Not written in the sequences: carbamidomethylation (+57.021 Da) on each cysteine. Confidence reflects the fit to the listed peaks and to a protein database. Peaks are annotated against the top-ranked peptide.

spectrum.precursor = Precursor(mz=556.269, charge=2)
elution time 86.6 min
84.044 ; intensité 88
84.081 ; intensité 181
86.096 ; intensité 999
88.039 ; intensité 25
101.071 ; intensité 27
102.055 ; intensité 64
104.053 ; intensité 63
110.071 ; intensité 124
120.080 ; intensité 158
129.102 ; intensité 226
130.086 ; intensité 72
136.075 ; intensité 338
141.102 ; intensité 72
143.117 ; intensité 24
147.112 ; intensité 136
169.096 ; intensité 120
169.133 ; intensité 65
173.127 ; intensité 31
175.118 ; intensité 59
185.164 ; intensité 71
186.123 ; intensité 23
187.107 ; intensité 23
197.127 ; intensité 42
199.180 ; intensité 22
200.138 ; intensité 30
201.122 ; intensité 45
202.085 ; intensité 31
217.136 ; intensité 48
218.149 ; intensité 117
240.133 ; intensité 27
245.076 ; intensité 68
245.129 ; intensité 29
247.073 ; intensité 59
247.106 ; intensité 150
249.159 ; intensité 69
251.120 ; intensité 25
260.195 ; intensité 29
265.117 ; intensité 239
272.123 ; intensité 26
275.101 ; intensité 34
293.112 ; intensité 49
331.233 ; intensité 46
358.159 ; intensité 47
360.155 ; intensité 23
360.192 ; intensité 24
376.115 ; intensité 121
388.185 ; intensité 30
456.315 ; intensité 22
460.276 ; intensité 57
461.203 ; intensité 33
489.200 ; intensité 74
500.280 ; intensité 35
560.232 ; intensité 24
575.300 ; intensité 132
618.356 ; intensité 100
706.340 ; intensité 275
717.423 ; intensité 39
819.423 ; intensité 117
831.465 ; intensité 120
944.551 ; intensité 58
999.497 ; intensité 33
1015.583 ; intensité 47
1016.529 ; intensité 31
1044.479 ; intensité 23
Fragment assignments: 84.044 Imm-E-18, 84.081 Imm-K-17, 86.096 Imm-L/I, 88.039 Imm-D, 102.055 a1, 104.053 Imm-M, 129.102 y1-18, 130.086 y1-17, 136.075 Imm-Y, 147.112 y1, 200.138 y2-18, 201.122 y2-17, 217.136 internal IM-28, 218.149 y2, 245.076 internal DE, 245.129 internal IM, 247.073 internal MD, 265.117 a2, 275.101 b2-18, 293.112 b2, 331.233 y3, 358.159 internal DEI, 360.155 internal IMD, 376.115 internal MDE, 388.185 b3-18, 460.276 y4, 489.200 internal IMDE, 575.300 y5, 706.340 y6, 819.423 y7
Proposed peptide: EYIMDEIAK [0.99]
PTMs: none
Bond coverage: 7 of 8
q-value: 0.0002
From protein: Constitutive coactivator of PPAR-gamma-like protein 1,Constitutive coactivator of PPAR-gamma-like protein 2 (MEDL_65602, A0A8S3VKE3)
Residues: 215-223
Protein's organism: Mytilus edulis
Measured neutral mass: 1110.523 Da
Residues whose order the peaks leave open: E1-Y2

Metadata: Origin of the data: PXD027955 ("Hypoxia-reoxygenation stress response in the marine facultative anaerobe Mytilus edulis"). Taxonomy: Mytilus edulis. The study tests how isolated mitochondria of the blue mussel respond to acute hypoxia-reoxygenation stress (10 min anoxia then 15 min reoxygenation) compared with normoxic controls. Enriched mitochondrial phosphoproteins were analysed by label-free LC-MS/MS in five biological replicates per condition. Enzyme used for proteolysis: trypsin. MS instrument: Q Exactive.